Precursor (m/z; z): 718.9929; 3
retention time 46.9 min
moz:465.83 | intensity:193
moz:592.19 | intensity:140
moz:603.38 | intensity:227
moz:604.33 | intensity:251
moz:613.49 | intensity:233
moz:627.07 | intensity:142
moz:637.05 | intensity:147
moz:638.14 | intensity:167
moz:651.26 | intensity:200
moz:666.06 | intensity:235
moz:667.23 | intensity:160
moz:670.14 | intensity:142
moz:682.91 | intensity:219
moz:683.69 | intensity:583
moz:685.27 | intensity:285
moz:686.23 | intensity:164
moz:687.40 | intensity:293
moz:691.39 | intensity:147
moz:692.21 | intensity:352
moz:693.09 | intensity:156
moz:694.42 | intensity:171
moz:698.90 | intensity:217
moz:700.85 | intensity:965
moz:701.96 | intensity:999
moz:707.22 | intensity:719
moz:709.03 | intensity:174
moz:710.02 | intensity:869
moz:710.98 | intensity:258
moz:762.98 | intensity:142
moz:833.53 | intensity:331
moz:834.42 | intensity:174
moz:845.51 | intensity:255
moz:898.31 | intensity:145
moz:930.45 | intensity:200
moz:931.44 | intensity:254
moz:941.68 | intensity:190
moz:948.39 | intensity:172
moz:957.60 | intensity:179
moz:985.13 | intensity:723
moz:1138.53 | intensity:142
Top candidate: GESSEEDFKESPSDTLELR
Confidence: 0.99
Other contenders: nothing close
Mods: none; Monoisotopic mass: 2153.9601 Da; Error: -1.5 ppm; Intensity explained: 23%; Cleavages seen: 7 of 18; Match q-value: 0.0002; Precursor neutral mass: 2153.957 Da
Peak assignments:
  985.13 y17++
  833.53 y7 or y14++
  604.33 b11-H2O++
  613.49 b11++
  930.45 y8
  465.83 y8++
  941.68 y16++
  638.14 y11++
  898.31 y15++
  1138.53 b10
  762.98 b14++

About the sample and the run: Cleavage enzyme: trypsin. Fragmentation by CID. Fragment m/z values are accurate only to about 0.5.